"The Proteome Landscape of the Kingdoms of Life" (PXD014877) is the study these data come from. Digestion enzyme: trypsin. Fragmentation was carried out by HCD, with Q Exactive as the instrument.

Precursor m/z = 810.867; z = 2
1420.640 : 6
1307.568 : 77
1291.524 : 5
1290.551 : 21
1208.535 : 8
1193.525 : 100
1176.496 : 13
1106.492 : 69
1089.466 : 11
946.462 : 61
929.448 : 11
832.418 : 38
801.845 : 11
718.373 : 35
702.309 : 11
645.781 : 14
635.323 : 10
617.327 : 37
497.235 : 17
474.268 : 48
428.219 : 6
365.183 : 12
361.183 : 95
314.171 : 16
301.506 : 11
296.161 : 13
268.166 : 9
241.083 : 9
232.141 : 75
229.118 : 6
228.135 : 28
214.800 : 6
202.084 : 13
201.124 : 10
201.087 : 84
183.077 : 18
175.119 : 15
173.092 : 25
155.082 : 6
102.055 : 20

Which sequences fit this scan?
EALNSC[Carbamidomethyl]NNTE[Methyl]IEGR
Confidence: 90%

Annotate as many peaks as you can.
102.055 = a1; 173.092 = a2; 175.119 = y1; 183.077 = b2-H2O; 201.087 = b2; 202.084 = int(NS); 228.135 = int(LN); 232.141 = y2; 296.161 = b3-H2O; 314.171 = b3; 361.183 = y3; 428.219 = b4; 474.268 = y4; 497.235 = b5-H2O; 617.327 = y5; 702.309 = y12-NH3²⁺; 718.373 = y6; 832.418 = y7; 946.462 = y8; 1089.466 = y9-NH3; 1106.492 = y9; 1176.496 = y10-NH3; 1193.525 = y10; 1290.551 = y11-NH3; 1307.568 = y11; 1420.640 = y12